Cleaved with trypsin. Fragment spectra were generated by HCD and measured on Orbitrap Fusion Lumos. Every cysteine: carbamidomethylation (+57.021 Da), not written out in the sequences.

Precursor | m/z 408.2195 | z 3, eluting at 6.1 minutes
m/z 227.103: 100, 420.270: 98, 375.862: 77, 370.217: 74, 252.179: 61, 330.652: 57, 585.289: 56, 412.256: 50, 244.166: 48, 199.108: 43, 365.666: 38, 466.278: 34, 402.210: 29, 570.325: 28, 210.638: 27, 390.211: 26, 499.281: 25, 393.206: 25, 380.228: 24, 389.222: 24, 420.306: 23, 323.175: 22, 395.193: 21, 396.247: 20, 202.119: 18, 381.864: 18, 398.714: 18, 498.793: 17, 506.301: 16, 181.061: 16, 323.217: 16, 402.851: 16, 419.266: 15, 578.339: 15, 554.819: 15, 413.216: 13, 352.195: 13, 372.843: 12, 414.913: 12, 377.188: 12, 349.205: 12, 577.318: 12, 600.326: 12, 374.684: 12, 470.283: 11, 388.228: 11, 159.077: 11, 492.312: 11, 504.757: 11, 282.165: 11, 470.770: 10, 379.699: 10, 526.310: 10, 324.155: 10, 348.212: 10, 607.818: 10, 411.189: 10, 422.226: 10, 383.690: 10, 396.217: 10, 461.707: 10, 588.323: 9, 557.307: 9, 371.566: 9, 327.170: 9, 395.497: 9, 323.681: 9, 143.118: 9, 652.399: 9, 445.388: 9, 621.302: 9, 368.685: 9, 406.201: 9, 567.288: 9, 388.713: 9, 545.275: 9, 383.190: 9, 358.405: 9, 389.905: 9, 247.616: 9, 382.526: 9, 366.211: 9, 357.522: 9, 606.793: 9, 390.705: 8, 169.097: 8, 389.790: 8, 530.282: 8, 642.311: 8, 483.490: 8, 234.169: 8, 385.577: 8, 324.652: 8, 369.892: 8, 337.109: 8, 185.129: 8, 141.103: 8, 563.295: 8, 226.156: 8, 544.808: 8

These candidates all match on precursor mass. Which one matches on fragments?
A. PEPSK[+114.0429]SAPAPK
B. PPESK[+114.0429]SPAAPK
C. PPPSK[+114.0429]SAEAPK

Candidate A. Count of matched b and y ions: 9 for A, 6 for B and 3 for C.

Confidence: 99%
Ions assigned: 199.108: a2 | 226.156: y2-18 | 227.103: b2 | 244.166: y2 | 324.155: b3 | 327.170: b5(2+) | 383.190: a4 | 406.201: b7(2+) | 411.189: b4 | 412.256: y4 | 563.295: y10(2+) | 570.325: y6